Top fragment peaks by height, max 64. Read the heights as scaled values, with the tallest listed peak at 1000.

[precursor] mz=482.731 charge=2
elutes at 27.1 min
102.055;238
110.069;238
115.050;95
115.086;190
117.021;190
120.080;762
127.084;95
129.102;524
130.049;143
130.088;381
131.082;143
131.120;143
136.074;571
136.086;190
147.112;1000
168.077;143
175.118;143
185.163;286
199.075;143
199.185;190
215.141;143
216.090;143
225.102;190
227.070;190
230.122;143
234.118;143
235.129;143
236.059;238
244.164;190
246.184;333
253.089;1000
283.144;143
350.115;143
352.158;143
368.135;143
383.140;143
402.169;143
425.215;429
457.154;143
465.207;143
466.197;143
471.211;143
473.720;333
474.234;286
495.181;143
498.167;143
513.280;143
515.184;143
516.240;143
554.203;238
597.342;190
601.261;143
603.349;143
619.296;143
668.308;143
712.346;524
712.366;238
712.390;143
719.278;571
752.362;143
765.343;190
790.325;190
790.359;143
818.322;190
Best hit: DHDFGFVK, 98%
PTMs: none | Elemental formula: C45H61N11O13 | Calculated mass: 963.4450 Da | Bond coverage: 6 of 7 | Stretches of unproven order: G5-F6
Fragment annotation:
- 110.069: imm(H)
- 120.080: imm(F)
- 129.102: y1-H2O
- 130.088: y1-NH3
- 147.112: y1
- 225.102: a2
- 246.184: y2
- 253.089: b2
- 350.115: b3-H2O
- 425.215: y7^2
- 473.720: precursor-H2O^2
- 515.184: b4
- 554.203: b5-H2O
- 597.342: y5
- 712.366: y6
- 719.278: b6

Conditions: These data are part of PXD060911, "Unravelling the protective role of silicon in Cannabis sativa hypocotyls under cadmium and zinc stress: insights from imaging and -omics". Biological source: Cannabis sativa. Sample details: material: hypocotyl; treatment: cadmium + silicon. Digestion protease: trypsin. Spectra were acquired by CID fragmentation; the instrument was TripleTOF 6600.